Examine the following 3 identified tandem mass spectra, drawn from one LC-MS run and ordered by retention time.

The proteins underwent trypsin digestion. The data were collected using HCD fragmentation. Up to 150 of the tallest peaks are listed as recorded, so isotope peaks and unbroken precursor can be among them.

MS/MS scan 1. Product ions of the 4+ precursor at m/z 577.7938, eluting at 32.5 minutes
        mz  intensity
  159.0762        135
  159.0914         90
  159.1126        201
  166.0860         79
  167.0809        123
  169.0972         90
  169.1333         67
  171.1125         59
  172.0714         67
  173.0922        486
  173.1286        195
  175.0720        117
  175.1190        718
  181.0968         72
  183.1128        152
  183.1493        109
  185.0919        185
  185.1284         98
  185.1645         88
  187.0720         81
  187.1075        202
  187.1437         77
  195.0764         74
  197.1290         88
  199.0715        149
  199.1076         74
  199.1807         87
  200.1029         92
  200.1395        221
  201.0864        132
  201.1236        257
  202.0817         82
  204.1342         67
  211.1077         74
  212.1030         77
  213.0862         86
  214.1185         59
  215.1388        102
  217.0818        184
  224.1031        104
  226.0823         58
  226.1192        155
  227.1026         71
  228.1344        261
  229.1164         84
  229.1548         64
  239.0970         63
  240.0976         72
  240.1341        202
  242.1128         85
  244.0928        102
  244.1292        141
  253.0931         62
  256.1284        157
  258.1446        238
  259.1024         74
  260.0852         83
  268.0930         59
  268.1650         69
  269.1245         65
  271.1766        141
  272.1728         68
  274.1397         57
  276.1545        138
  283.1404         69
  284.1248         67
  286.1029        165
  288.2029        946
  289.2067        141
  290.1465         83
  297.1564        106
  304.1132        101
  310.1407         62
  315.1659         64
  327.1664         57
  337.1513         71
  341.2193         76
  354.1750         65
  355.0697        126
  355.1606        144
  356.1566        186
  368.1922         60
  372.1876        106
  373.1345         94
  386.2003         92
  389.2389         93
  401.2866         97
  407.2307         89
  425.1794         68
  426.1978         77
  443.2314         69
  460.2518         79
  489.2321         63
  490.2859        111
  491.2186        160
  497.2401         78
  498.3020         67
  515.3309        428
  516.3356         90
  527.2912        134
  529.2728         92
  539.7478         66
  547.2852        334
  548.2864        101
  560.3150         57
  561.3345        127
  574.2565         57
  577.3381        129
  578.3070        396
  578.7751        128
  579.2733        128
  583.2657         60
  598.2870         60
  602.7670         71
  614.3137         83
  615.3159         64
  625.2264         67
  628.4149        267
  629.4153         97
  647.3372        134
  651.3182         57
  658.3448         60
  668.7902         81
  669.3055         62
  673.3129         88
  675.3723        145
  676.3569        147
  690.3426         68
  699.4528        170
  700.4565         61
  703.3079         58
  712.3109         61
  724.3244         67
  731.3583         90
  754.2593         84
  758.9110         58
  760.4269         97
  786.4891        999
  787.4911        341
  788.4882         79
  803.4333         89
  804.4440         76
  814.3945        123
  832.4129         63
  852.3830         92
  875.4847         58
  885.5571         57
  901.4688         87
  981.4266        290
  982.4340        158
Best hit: VKEDHDGAEPSGNSVSAINLIR
Assignment confidence: 99%
Explained peaks:
mz,ion
786.4891,y7
288.2029,y2
175.1190,y1
515.3309,y4
787.4911,y7 isotope
981.4266,b9
628.4149,y5
258.1446,internal VSA
240.1341,internal VSA-H2O
356.1566,internal PSGN
699.4528,y6
491.2186,b9++
982.4340,b9 isotope
256.1284,internal SVS-H2O
355.1606,internal GAEP
271.1766,y2-NH3
289.2067,y2 isotope
244.0928,internal DGA
401.2866,y3
629.4153,y5 isotope
373.1345,internal DGAE
852.3830,b8
386.2003,internal SAIN
516.3356,y4 isotope
242.1128,b6+++
668.7902,b13++
788.4882,y7 2nd isotope
341.2193,internal INL
259.1024,internal SGN
602.7670,b12-H2O++
498.3020,y4-NH3
724.3244,b6
539.7478,b10++
700.4565,y6 isotope
712.3109,b14++
583.2657,b11++
703.3079,b14-H2O++
651.3182,y19+++
885.5571,y8
574.2565,b11-H2O++
274.1397,internal SVS

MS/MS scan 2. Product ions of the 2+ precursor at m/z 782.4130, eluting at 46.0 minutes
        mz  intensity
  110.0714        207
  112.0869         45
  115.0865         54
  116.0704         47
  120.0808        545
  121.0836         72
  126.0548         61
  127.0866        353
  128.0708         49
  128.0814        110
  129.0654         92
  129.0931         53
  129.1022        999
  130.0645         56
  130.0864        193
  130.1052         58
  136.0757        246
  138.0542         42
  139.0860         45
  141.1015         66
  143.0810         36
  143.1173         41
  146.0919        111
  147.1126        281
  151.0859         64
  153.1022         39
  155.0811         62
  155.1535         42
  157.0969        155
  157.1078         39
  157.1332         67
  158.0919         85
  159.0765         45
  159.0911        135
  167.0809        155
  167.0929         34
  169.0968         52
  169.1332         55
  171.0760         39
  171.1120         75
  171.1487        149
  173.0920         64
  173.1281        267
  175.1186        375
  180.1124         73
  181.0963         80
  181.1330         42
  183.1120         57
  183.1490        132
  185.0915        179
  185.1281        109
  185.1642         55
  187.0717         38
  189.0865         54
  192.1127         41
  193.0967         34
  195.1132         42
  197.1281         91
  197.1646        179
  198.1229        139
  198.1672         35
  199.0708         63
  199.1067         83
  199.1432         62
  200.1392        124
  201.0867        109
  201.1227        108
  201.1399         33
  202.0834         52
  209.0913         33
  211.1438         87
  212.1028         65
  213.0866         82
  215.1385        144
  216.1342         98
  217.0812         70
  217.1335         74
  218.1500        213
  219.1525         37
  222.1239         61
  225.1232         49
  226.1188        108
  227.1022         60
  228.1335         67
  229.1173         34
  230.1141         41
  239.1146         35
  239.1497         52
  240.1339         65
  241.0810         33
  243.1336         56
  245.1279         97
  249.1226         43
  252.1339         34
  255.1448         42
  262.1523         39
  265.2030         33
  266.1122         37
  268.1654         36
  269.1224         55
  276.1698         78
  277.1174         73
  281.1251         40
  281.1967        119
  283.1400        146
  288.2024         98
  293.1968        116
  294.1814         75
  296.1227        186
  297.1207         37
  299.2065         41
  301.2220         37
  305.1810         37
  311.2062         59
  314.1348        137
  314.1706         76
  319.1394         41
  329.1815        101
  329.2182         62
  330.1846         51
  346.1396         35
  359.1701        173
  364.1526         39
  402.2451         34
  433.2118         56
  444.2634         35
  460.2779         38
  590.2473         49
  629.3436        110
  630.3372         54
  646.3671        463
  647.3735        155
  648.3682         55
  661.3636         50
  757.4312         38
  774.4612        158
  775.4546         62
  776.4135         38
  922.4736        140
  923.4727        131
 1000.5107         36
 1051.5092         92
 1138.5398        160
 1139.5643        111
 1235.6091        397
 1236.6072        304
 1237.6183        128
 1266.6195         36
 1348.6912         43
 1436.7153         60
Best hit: KSLPSEFEPFNLR
Assignment confidence: 99%
Explained peaks:
mz,ion
120.0808,F immonium
646.3671,y5
1235.6091,y10
175.1186,y1
1236.6072,y10 isotope
296.1227,internal PSE-H2O
359.1701,internal PFN
1138.5398,y9
647.3735,y5 isotope
922.4736,y7
198.1229,b2-H2O
314.1348,internal PSE
923.4727,y7 isotope
1237.6183,y10 2nd isotope
629.3436,y5-NH3
288.2024,y2
216.1342,b2
1051.5092,y8
158.0919,y1-NH3
199.1067,b2-NH3
121.0836,F immonium isotope
329.2182,b3
311.2062,b3-H2O
590.2473,internal PSEFE
112.0869,R-NH3 immonium
1348.6912,y11
364.1526,internal SEF
157.1078,y1-H2O
301.2220,a3
346.1396,internal SEF-H2O
402.2451,y3

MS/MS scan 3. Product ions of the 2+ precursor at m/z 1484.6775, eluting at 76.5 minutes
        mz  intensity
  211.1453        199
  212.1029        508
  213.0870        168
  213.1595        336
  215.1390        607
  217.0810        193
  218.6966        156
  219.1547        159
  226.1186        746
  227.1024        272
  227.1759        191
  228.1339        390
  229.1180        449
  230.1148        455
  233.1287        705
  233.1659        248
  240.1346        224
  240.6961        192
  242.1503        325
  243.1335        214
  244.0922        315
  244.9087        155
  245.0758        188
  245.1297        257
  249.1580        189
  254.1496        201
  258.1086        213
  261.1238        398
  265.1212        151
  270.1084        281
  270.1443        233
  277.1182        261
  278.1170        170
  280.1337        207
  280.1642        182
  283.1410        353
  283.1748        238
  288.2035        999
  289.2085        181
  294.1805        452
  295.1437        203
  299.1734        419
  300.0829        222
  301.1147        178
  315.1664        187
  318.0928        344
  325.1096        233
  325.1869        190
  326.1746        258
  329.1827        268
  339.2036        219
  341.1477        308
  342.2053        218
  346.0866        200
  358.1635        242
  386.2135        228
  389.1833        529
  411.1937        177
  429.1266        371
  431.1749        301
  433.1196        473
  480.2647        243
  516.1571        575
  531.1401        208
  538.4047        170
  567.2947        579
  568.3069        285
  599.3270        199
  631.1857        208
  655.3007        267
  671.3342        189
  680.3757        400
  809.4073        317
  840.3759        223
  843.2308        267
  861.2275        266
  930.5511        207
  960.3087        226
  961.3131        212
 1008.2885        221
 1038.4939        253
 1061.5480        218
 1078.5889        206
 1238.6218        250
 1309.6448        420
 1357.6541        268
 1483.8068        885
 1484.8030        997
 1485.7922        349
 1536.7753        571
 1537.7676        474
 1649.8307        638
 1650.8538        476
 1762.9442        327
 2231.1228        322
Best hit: ESDDSDDDVEVILGGIASLNDELSWFK
Assignment confidence: 90%
Explained peaks:
mz,ion
1649.8307,y15
567.2947,y4
516.1571,b5-H2O
1536.7753,y14
1537.7676,y14 isotope
433.1196,internal DDSD
294.1805,y2
1309.6448,y11
299.1734,internal GGIA
680.3757,y5
228.1339,internal LGG
429.1266,b4-H2O
318.0928,internal SDD
1762.9442,y16
242.1503,internal GIA
809.4073,y6
329.1827,internal GIAS
861.2275,b8-H2O
1038.4939,y8
1238.6218,y10
480.2647,y3
358.1635,internal DEL
960.3087,b9-H2O
300.0829,internal SDD-H2O
342.2053,internal EVI
961.3131,b9-H2O isotope
631.1857,b6-H2O
346.0866,internal DDD
217.0810,b2
315.1664,internal SLN